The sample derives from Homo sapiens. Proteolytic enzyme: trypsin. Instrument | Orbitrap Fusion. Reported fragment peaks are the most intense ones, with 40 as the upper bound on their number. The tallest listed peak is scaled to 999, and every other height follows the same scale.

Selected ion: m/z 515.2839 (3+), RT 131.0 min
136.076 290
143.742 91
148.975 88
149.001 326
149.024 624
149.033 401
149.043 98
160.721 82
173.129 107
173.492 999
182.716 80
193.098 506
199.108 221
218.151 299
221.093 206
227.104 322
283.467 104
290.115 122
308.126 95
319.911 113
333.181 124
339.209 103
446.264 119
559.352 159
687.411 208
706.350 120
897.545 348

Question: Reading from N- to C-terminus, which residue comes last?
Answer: Lysine, symbol K.

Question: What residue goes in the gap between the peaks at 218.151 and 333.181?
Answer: The peaks are 115.030 apart, matching asparagine (N) with deamidation with residue mass 115.027.

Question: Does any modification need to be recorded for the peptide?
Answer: Yes, the peptide has deamidation on N12.

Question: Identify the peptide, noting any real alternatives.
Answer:
#1 GYSLPEPIQLLN(deam)AK | 0.99

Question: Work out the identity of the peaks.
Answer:
* 136.076 = imm. Y
* 193.098 = a2
* 218.151 = y2
* 221.093 = b2
* 290.115 = b3-H2O
* 308.126 = b3
* 333.181 = y3
* 446.264 = y4
* 559.352 = y5
* 687.411 = y6
* 897.545 = y8